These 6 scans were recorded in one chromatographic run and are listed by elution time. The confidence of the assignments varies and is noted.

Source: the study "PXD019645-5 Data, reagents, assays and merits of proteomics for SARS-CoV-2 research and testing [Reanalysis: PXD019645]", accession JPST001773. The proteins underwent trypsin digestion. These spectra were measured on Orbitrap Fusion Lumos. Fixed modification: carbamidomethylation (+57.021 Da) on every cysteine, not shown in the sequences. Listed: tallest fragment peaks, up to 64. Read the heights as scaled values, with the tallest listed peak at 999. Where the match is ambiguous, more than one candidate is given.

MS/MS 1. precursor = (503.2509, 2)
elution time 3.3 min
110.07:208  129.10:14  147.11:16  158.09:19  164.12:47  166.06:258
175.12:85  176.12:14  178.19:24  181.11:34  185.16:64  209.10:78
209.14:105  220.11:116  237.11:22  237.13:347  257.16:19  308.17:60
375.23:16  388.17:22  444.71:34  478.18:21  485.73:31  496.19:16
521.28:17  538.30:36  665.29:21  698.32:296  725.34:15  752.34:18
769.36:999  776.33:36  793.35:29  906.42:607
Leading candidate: VHACYTVR (confident, 99%)
Explained intensity: 79%
Cleavages seen: 6 of 7
Neutral mass: 1004.487 Da
Identified fragments: 175.12: y1; 375.23: y3; 538.30: y4; 698.32: y5; 769.36: y6; 906.42: y7; 237.13: b2; 308.17: b3; 158.09: y1-NH3; 257.16: y2-NH3; 752.34: y6-NH3; 444.71: y7-H2O 2+; 209.14: a2; 181.11: int(HA-CO); 209.10: int(HA); 110.07: H immonium

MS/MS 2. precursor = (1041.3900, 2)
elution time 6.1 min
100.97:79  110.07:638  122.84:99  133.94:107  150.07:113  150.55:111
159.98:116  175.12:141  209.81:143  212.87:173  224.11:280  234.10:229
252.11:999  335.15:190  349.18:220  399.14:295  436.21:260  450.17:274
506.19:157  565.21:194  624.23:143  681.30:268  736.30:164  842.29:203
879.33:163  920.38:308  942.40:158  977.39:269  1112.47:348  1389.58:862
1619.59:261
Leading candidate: GGHM(ox)DDGGYSM(ox)NFNMSSSR (fairly confident, 90%)
Explained intensity: 65%
Cleavages seen: 7 of 18
Neutral mass: 2080.765 Da
Identified fragments: 175.12: y1; 349.18: y3; 436.21: y4; 681.30: y6; 942.40: y8; 252.11: b3; 399.14: b4; 1112.47: y10-CH4SO; 1389.58: y13-CH4SO; 234.10: b3-H2O; 335.15: b4-CH4SO; 450.17: b5-CH4SO; 224.11: a3; 110.07: H immonium

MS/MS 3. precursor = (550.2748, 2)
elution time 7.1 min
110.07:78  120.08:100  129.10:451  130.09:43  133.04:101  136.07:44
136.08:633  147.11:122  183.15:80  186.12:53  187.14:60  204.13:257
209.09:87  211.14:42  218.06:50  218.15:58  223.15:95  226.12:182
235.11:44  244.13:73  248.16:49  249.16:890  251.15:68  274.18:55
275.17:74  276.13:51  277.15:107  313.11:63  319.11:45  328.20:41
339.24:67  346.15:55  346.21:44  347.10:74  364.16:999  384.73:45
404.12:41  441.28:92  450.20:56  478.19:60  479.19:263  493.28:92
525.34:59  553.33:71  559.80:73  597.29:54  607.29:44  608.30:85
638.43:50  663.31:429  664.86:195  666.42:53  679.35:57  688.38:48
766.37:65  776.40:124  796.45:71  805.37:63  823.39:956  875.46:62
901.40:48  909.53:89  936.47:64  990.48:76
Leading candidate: YIGSADFQAK (tentative, 50%); else YLGSADFQAK (tentative, 50%)
Neutral mass: 1098.535 Da
Identified fragments for the leading candidate: 147.11: y1; 218.15: y2; 346.21: y3; 493.28: y4; 608.30: y5; 679.35: y6; 766.37: y7; 823.39: y8; 936.47: y9; 277.15: b2; 129.10: y1-H2O; 130.09: y1-NH3; 328.20: y3-H2O; 805.37: y8-H2O; 249.16: a2; 120.08: F immonium; 136.08: Y immonium

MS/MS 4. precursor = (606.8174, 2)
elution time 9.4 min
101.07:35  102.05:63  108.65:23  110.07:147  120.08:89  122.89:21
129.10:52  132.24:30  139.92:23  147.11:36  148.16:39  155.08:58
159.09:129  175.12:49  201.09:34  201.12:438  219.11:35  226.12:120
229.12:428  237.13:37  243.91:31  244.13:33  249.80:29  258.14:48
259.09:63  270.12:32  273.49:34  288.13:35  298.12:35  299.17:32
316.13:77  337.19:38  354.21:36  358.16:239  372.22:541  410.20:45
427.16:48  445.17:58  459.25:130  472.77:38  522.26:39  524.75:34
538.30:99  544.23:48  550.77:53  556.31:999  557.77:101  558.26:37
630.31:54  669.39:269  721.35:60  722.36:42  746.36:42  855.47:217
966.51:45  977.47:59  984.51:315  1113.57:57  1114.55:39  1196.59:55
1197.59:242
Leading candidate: VEEWLPSPQK (confident, 99%)
Explained intensity: 72%
Cleavages seen: 7 of 9
Neutral mass: 1211.620 Da
Identified fragments: 147.11: y1; 372.22: y3; 459.25: y4; 556.31: y5; 669.39: y6; 855.47: y7; 984.51: y8; 229.12: b2; 358.16: b3; 129.10: y1-H2O; 258.14: y2-NH3; 354.21: y3-H2O; 538.30: y5-H2O; 966.51: y8-H2O; 201.12: a2; 226.12: int(PQ); 259.09: int(EE); 288.13: int(EW-CO); 298.12: int(EW-H2O); 316.13: int(EW); 410.20: int(PSPQ); 427.16: int(EEW-H2O); 445.17: int(EEW); 558.26: int(EEWL); 101.07: Q immonium; 102.05: E immonium; 159.09: W immonium

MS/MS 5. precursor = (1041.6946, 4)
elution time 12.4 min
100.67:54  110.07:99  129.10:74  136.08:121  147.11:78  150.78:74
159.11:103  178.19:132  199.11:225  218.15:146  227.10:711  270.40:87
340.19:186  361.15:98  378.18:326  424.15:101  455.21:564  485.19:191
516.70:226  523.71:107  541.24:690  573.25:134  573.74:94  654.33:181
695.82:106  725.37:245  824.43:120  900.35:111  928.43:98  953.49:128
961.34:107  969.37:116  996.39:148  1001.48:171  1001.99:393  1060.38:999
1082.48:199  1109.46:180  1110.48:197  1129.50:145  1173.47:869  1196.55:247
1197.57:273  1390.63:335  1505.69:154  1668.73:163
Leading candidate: VSM(ox)EDAHNCIPELDSETAM(ox)FSVYDGHGGEEVALYCAK (fairly confident, 90%)
Explained intensity: 71%
Cleavages seen: 16 of 36
Neutral mass: 4162.749 Da
Identified fragments: 147.11: y1; 218.15: y2; 378.18: y3; 541.24: y4; 654.33: y5; 725.37: y6; 824.43: y7; 953.49: y8; 1196.55: y11; 1390.63: y13; 695.82: y13 2+; 1505.69: y14; 1668.73: y15; 1110.48: y20 2+; 900.35: b8; 1060.38: b9; 1173.47: b10; 129.10: y1-H2O; 361.15: y3-NH3; 159.11: a2; 199.11: int(PE-CO); 227.10: int(PE); 340.19: int(IPE); 455.21: int(PELD); 110.07: H immonium; 136.08: Y immonium

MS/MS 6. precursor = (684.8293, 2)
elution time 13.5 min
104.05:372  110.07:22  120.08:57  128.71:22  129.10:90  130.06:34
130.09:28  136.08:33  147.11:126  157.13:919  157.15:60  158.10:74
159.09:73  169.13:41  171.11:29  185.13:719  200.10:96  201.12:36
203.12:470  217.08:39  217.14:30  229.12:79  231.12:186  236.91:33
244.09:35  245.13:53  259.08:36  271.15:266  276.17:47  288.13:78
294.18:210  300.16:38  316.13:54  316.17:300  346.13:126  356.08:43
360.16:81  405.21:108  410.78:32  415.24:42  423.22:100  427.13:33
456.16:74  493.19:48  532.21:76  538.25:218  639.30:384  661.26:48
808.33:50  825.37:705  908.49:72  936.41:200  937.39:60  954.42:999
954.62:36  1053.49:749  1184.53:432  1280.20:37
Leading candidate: ALMVEWTDEFK (confident, 99%)
Explained intensity: 86%
Cleavages seen: 9 of 10
Neutral mass: 1367.644 Da
Identified fragments: 147.11: y1; 294.18: y2; 423.22: y3; 538.25: y4; 639.30: y5; 825.37: y6; 954.42: y7; 1053.49: y8; 1184.53: y9; 185.13: b2; 316.17: b3; 129.10: y1-H2O; 130.09: y1-NH3; 276.17: y2-H2O; 405.21: y3-H2O; 936.41: y7-H2O; 937.39: y7-NH3; 157.13: a2; 201.12: int(VE-CO); 203.12: int(MV-CO); 217.08: int(TD); 217.14: int(LM-CO); 229.12: int(VE); 231.12: int(MV); 245.13: int(LM); 288.13: int(WT); 316.13: int(EW); 346.13: int(TDE); 360.16: int(MVE); 493.19: int(TDEF); 104.05: M immonium; 120.08: F immonium; 159.09: W immonium